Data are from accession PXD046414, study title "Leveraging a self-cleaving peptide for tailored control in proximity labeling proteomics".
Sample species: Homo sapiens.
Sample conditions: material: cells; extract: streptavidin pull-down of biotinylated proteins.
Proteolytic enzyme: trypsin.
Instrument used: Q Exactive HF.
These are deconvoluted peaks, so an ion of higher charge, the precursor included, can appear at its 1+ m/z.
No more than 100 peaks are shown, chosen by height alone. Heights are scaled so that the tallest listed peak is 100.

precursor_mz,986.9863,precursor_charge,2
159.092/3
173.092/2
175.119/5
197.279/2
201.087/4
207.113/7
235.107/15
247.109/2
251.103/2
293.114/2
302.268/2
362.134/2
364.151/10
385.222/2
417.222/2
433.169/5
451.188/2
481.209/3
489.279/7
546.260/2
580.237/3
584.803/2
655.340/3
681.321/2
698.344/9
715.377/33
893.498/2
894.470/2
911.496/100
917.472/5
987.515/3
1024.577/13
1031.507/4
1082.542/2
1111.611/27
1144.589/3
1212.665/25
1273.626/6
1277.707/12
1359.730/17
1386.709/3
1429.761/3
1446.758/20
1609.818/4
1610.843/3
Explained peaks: y1 +R = 175.119, y4 +SNL = 489.279, y6 +PE = 715.377, y8 +PV = 911.496, y9 +L = 1024.577, y10 +S = 1111.611, y11 +T = 1212.665, y12 +F = 1359.730, y13 +S = 1446.758, y14 +Y = 1609.818, b2 +YA = 235.107, b3 +E = 364.151, y3-NH3 = 385.222, y6-NH3 = 698.344, y8-NH3 = 894.470, a2 = 207.113, int(AE-CO) = 173.092, int(AE) = 201.087, int(YS) = 251.103, int(EY) = 293.114
First choice: YAEYSFTSLPVPESNLR
Confidence: almost certain, 99%
PTMs: none; Error: +0.1 ppm; Cleavages seen: 11 of 16; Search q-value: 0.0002; Protein: Telomere-associated protein RIF1 (RIF1, Q5UIP0); Location: 1659-1675; Precursor neutral mass: 1971.958 Da; Order taken from the database: Y1-A2, P10-V11, P12-E13, S14-L16